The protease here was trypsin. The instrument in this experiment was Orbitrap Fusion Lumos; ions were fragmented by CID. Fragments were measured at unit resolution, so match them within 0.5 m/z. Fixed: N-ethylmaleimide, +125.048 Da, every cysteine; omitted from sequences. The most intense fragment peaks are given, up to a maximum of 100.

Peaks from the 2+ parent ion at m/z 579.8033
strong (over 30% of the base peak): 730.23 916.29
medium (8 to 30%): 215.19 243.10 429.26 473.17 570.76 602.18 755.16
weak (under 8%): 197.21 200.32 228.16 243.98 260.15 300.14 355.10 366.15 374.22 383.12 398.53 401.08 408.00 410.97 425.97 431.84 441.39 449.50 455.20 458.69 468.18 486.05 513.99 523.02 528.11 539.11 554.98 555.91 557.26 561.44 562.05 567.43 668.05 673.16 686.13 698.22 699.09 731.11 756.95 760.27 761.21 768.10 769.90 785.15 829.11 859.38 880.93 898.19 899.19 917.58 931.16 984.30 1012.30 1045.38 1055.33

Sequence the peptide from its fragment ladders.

The precursor's neutral mass is 1157.592 Da, given m/z 579.8033 and charge 2+.

We read the y series from the C-terminus, starting from water plus a proton (19.018):
y ion 374.22: +355.20 = an unassigned stretch
y ion 473.17: +98.95 = V
y ion 602.18: +129.01 = E
y ion 673.16: +70.98 = A
y ion 730.23: +57.07 = G
y ion 859.38: +129.15 = E
y ion 916.29: +56.91 = G
y ion 1045.38: +129.09 = E
Last y ion to MH+: 113.22 = L/I

For the b series, read from the N-terminus and start from a proton (1.007):
b2 243.10: +242.09 = possibly E + L/I, or K/Q + N (order not shown)
b3 300.14: +57.04 = G
b4 429.26: +129.12 = E
b5 486.05: +56.79 = G
b6 557.26: +71.21 = A
b7 686.13: +128.87 = E
b8 785.15: +99.02 = V
b9 899.19: +114.04 = N
b10 1012.30: +113.11 = L/I
From the end of the b ladder to the whole peptide (MH+, less water): 128.29 = K/Q

Answer: the peptide is LEGEGAEVNLK, with calculated mass 1157.593 Da. The ladders do not distinguish L from I or K from Q.

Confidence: very strong
Peak assignments:
- 916.29: y9
- 730.23: y7
- 243.10: b2
- 570.76: p-H2O++
- 602.18: y5
- 429.26: b4
- 215.19: a2
- 473.17: y4
- 673.16: y6
- 374.22: y3
- 557.26: b6
- 859.38: y8
- 458.69: y9++
- 785.15: b8
- 523.02: y10++
- 300.14: b3
- 455.20: y4-H2O
- 1012.30: b10
- 401.08: a4
- 899.19: b9
- 1045.38: y10
- 410.97: b4-H2O
- 686.13: b7
- 539.11: b6-H2O
- 898.19: y9-H2O
- 486.05: b5
- 731.11: y7 13C